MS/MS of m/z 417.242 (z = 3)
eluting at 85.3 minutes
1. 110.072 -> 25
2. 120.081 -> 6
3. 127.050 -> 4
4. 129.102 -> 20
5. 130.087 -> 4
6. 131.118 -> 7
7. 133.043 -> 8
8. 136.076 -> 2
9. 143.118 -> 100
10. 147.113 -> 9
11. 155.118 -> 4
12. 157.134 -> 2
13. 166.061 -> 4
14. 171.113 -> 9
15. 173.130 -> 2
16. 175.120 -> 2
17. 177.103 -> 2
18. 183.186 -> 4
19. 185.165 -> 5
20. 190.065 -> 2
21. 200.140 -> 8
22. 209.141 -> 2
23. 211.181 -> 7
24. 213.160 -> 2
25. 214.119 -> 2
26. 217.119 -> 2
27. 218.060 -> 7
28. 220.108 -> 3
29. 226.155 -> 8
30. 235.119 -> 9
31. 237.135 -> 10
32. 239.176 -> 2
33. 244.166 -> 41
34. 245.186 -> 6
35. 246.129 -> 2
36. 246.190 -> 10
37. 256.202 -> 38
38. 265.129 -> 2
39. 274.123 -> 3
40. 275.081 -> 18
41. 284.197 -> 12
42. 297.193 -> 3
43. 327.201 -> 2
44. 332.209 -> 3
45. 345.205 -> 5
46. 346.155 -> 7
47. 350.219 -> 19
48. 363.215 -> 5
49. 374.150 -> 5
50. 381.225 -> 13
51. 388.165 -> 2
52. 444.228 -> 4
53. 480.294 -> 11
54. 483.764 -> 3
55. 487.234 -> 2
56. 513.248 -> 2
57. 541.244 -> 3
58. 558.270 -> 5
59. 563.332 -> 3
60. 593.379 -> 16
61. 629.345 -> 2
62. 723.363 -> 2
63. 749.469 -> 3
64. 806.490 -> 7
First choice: [Carbamidomethyl]-LLC[Carbamidomethyl]GGVLVHPK
Certainty: 90%
Next best: none close
Modified residues: carbamidomethylation on the N-terminus and carbamidomethylation on C3; Molecular formula: C56H96N16O14S; Theoretical neutral mass: 1248.7013 Da; Share of listed intensity explained: 80%; Cleavages seen: 10 of 10; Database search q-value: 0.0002; Protein: Kallikrein-13 (KLK13, Q9UKR3); Order taken from the database: none
Fragment ions: immonium H 110.07; y1-18 129.10; y1-17 130.09; immonium C(cam) 133.04; a1 143.12; y1 147.11; b1 171.11; VL-28 internal 185.17; C[Carbamidomethyl]G-28 internal 190.07; VH-28 internal 209.14; VL internal 213.16; GGV internal 214.12; C[Carbamidomethyl]G internal 218.06; y2-18 226.16; HP internal 235.12; VH internal 237.14; y2 244.17; LC[Carbamidomethyl]-28 internal 246.13; a2 256.20; LC[Carbamidomethyl] internal 274.12; C[Carbamidomethyl]GG internal 275.08; b2 284.20; y5^2 297.19; GGVL internal 327.20; LVH internal 350.22; y3-18 363.22; C[Carbamidomethyl]GGV internal 374.15; y3 381.23; LC[Carbamidomethyl]GG internal 388.17; b3 444.23; y4 480.29; y9^2 483.76; b5 558.27; y5 593.38; y7 749.47; y8 806.49

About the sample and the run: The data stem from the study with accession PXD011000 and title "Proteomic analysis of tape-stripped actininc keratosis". Sample origin: Homo sapiens. Conditions of this sample: material: skin stratum corneum (tape strip); clinical group: actinic keratosis lesion. Peptides were produced with trypsin as the protease. Acquisition details: instrument Q Exactive, fragmentation HCD.